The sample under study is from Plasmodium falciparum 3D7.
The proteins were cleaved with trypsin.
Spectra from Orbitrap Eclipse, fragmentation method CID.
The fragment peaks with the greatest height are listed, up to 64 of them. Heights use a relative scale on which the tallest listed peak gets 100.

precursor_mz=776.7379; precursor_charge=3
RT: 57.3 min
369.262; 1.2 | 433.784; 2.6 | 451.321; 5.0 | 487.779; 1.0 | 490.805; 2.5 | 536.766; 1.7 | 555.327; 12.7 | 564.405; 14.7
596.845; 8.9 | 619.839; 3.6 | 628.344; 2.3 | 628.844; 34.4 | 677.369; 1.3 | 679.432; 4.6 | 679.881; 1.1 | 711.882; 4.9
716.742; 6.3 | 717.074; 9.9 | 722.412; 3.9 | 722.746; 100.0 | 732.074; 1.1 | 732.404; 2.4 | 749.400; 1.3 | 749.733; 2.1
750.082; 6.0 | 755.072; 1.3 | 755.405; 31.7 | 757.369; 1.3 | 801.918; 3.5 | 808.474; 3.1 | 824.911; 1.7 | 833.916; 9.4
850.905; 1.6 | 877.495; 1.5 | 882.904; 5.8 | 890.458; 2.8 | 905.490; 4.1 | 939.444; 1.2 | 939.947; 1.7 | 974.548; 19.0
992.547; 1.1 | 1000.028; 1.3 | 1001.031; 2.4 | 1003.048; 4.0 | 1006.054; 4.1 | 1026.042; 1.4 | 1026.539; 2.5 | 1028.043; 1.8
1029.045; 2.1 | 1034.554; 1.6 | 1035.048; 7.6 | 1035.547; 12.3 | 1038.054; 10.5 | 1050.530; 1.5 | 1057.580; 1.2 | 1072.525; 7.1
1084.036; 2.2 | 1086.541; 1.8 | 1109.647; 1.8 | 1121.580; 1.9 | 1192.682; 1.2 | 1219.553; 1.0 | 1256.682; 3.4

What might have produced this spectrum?
(+304.21)-K(+304.21)ENEM(+15.99)PS(+79.97)EDLK(+304.21) - high, 99%

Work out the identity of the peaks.
451.321  y1
564.405  y2
679.432  y3
808.474  y4
1072.525  y6
536.766  y6++
1219.553  y7
369.262  b1++
433.784  b2++
490.805  b3++
1109.647  b4
555.327  b4++
1256.682  b5
628.844  b5++
677.369  b6++
882.904  b9++
939.444  b10++
877.495  y5-H3PO4
974.548  y6-H3PO4
487.779  y6-H3PO4++
1121.580  y7-H3PO4
1192.682  b5-CH4SO
619.839  b5-H2O++
711.882  b7-H3PO4++
833.916  b9-H3PO4++
890.458  b10-H3PO4++
755.405  prec-CH4SO+++
939.947  b10++ iso1

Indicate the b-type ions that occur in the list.
b1, b2, b3, b4, b5, b6, b9 and b10.